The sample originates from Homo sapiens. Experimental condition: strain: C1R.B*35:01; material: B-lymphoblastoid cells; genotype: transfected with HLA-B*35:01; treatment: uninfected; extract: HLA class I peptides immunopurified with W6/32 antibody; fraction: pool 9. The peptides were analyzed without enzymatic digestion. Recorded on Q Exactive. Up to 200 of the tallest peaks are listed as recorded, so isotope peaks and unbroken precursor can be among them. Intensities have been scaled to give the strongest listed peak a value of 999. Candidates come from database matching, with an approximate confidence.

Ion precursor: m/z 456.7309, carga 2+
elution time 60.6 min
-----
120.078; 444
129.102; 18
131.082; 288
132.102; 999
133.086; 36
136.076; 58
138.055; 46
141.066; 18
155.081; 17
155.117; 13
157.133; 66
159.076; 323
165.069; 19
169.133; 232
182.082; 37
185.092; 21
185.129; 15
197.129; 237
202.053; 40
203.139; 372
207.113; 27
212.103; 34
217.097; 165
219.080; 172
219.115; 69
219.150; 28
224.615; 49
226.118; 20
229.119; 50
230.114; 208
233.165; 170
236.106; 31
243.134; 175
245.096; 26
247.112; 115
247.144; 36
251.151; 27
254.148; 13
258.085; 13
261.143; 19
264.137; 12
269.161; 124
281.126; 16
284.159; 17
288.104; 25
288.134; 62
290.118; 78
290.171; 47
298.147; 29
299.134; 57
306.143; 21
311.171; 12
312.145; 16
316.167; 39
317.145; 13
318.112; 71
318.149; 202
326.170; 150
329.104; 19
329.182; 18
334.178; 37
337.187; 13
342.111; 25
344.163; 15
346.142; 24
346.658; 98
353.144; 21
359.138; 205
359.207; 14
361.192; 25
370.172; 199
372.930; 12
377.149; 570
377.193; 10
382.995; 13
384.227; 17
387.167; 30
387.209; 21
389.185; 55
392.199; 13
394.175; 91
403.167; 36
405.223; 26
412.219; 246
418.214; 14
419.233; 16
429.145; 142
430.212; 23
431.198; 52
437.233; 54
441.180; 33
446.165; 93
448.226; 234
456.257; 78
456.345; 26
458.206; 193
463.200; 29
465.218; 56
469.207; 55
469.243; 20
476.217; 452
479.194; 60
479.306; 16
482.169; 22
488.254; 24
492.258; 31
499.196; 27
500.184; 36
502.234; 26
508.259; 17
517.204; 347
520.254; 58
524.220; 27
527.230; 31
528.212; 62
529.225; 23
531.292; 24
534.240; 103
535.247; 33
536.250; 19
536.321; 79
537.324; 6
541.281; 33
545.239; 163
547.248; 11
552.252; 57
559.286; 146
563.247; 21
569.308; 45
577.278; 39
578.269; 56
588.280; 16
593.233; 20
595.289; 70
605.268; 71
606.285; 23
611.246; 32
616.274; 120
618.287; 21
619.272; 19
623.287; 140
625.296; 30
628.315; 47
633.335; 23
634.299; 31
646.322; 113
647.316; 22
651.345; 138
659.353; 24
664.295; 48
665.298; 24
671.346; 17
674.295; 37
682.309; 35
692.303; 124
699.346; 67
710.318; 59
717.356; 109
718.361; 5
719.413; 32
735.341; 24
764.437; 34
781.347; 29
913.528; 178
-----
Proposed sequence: SAAM[Oxidation]VFSAL 99%
PTMs: oxidation on M4
Molecular formula: C40H65N9O13S
Theoretical neutral mass: 911.4423 Da
Precursor error: +5.5 ppm
Bond coverage: 7 of 8
Observed mass: 911.447 Da
Order not fixed by the main ion series: S1-A2
Fragment matches:
132.102 y_1
377.149 b_4
476.217 b_5
203.139 y_2
159.076 b_2
131.082 a_2
412.219 b_5-CH4SO
448.226 a_5
230.114 b_3
359.138 b_4-H2O
318.149 internal AM[Oxidation]V
559.286 b_6-CH4SO
623.287 b_6
692.303 b_7-H2O
646.322 b_7-CH4SO
717.356 b_8-CH4SO
290.118 internal AAM[Oxidation]
595.289 a_6
288.134 internal FSA-H2O
710.318 b_7
465.218 internal AM[Oxidation]VF
389.185 internal AAM[Oxidation]V
290.171 y_3
316.167 internal VFS-H2O
334.178 internal VFS
212.103 b_3-H2O
781.347 b_8
306.143 internal FSA
141.066 b_2-H2O
419.233 y_4-H2O
185.129 y_2-H2O
718.361 b_8-CH4SO 13C